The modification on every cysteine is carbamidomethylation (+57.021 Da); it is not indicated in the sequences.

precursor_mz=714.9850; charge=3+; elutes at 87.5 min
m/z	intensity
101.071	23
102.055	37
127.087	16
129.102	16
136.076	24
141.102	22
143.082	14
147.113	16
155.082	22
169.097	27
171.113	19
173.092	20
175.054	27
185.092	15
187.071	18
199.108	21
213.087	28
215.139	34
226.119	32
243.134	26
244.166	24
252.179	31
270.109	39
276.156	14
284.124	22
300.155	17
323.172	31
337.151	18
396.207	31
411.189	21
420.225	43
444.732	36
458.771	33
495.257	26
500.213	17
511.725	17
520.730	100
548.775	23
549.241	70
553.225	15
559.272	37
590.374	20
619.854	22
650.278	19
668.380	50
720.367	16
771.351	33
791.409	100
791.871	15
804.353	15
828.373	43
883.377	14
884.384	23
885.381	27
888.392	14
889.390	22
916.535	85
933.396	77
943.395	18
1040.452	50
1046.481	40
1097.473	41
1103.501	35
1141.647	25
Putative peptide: APPDDGPPGELGPDGPDGPEEK
Chance of being right: 99%
Modifications: none
Chemical formula: C91H135N23O37
Error: -2.7 ppm
Share of listed intensity explained: 43%
Bond coverage: 13 of 21
Protein: U1 small nuclear ribonucleoprotein 70 kDa (SNRNP70, P08621)
Protein positions: 325-346
Protein's organism: Homo sapiens
Precursor neutral mass: 2141.933 Da
Stretches of unproven order: A1-P2, P3-G6, P8-G9, P16-D17, G18-E20
Annotation: [(147.11, "y1 +K"), (276.16, "y2 +E"), (559.27, "y5 +GPE"), (771.35, "y7 +PD"), (828.37, "y8 +G"), (943.40, "y9 +D"), (1040.45, "y10 +P"), (520.73, "y10^2"), (1097.47, "y11 +G"), (549.24, "y11^2"), (169.10, "b2 +AP"), (553.23, "b6"), (650.28, "b7 +P"), (804.35, "b9 +PG"), (933.40, "b10 +E"), (1046.48, "b11 +L"), (1103.50, "b12 +G"), (129.10, "y1-H2O"), (511.73, "y10-H2O^2"), (141.10, "a2"), (270.11, "internal DGP"), (284.12, "internal PGE"), (300.16, "internal GEL"), (102.06, "imm E")]

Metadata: Species of origin: Homo sapiens. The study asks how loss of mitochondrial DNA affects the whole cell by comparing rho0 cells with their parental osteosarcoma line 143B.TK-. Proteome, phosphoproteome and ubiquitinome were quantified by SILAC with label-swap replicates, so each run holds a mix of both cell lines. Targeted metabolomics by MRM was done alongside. Recorded for this sample: material: cells; strain: 143B.TK- and its rho0 derivative (mixed); method: SILAC labelling, Q Exactive; silac mix: rho0 cells versus parental 143B.TK- cells. Dissociation method: HCD.